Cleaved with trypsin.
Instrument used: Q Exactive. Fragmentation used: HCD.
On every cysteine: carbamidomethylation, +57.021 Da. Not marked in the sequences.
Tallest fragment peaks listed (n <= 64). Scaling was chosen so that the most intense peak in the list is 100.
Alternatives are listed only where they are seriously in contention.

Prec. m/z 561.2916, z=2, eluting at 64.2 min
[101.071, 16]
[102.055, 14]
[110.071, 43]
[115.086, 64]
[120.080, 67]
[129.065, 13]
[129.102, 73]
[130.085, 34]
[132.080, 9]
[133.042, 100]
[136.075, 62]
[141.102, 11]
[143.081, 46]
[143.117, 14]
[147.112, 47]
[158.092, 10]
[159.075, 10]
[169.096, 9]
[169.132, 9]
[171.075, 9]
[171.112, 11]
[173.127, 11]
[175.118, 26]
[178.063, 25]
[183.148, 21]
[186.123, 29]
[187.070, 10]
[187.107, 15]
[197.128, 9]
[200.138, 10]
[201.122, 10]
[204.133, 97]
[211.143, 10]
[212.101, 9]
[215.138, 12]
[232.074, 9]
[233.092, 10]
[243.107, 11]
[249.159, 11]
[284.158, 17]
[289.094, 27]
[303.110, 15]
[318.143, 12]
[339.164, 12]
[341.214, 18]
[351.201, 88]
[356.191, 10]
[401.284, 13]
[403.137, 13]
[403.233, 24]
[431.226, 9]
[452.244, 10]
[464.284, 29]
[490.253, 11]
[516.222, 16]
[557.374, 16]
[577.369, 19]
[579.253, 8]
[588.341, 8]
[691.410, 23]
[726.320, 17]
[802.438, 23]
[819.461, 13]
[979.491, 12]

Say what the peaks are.
101.071 imm. Q | 115.086 a2 | 120.080 imm. F | 129.102 y1-H2O | 130.085 y1-NH3 | 133.042 imm. C(cam) | 143.081 b2 | 147.112 y1 | 186.123 y2-H2O | 187.107 y2-NH3 | 204.133 y2 | 232.074 internal AC | 243.107 internal QN | 289.094 internal CQ | 303.110 b3 | 341.214 internal NLL | 351.201 y3 | 356.191 internal QNL | 403.137 internal CQN | 464.284 y4 | 490.253 y8++ | 516.222 internal CQNL | 577.369 y5 | 691.410 y6 | 802.438 y7-NH3 | 819.461 y7 | 979.491 y8

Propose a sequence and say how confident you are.
AACQNLLFGK
ID confidence: near certain
Other possibilities: nothing close

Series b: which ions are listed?
b2 and b3.

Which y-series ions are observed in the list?
y1, y2, y3, y4, y5, y6, y7 and y8.

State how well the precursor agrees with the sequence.
Referenced to the computed m/z of 561.2922, the error is -1.1 ppm.